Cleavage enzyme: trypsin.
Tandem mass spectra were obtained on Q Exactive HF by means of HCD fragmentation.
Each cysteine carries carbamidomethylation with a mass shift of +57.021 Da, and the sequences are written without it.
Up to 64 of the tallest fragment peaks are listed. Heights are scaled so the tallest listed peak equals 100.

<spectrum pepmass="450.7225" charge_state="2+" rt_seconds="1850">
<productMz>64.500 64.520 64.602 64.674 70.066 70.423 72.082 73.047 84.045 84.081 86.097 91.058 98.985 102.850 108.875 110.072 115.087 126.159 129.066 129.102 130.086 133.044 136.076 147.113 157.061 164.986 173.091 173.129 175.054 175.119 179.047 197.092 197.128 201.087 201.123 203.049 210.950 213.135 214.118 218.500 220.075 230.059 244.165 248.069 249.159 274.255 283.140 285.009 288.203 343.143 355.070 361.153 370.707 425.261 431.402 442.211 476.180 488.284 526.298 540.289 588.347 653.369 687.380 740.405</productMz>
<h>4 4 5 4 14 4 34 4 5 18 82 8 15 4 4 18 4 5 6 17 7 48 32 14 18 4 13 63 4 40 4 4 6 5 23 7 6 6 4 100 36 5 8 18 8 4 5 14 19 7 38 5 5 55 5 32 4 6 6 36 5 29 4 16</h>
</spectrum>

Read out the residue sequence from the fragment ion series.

Precursor at m/z 450.7225 and 2+, hence neutral mass 899.430 Da.

y series, C-terminal end first, starting from the mass of water plus a proton (19.018):
y1 175.119: +156.101 = R
y2 288.203: +113.084 = L/I
y3 425.261: +137.058 = H
y4 540.289: +115.028 = D
y5 653.369: +113.080 = L/I
y6 740.405: +87.036 = S
Delta (MH+ - last y): 160.03 = C(+57.02)

b ladder from the N-terminus, baseline proton = 1.007:
b2 248.069: +247.062 = possibly C(+57.02) + S (order not shown)
b3 361.153: +113.084 = L/I
b4 476.180: +115.027 = D
Interval from the last b ion to the full peptide (MH+ less H2O): 406.25 = an open gap

Matched to CSLDHIR, 899.428 Da calc. Telling L from I takes more than these masses.

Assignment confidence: confident, 99%
Ion assignments: 86.10 (imm L/I), 110.07 (imm H), 133.04 (a(1)), 173.13 (int(SL-CO)), 175.12 (y(1)), 201.12 (int(SL)), 220.08 (a(2)), 230.06 (b(2)-H2O), 248.07 (b(2)), 288.20 (y(2)), 343.14 (b(3)-H2O), 361.15 (b(3)), 370.71 (y(6)++), 425.26 (y(3)), 442.21 (precursor-NH3++), 476.18 (b(4)), 540.29 (y(4)), 653.37 (y(5)), 740.41 (y(6))